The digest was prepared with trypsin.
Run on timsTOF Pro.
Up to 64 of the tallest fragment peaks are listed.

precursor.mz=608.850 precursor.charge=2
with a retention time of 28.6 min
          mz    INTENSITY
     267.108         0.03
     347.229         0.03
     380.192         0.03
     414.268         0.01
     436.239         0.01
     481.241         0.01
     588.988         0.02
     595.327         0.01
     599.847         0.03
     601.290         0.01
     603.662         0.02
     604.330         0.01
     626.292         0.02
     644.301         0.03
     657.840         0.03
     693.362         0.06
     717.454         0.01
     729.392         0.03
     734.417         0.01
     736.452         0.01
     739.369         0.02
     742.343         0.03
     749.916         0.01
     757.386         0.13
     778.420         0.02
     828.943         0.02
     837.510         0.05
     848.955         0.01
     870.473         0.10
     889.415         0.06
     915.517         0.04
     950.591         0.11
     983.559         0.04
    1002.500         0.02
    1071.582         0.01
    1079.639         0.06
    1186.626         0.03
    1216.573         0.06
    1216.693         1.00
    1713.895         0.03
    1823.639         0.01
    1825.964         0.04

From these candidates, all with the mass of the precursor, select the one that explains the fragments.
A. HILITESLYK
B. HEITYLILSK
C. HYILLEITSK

Selected: B, HEITYLILSK.

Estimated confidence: secure, 99%
Labelled peaks: 347.23 (y3) | 736.45 (y6) | 837.51 (y7) | 950.59 (y8) | 1079.64 (y9) | 267.11 (b2) | 380.19 (b3) | 481.24 (b4) | 644.30 (b5) | 757.39 (b6) | 870.47 (b7) | 983.56 (b8) | 626.29 (b5-H2O) | 739.37 (b6-H2O) | 729.39 (a6) | 599.85 (parent-H2O 2+) | 1216.69 (parent)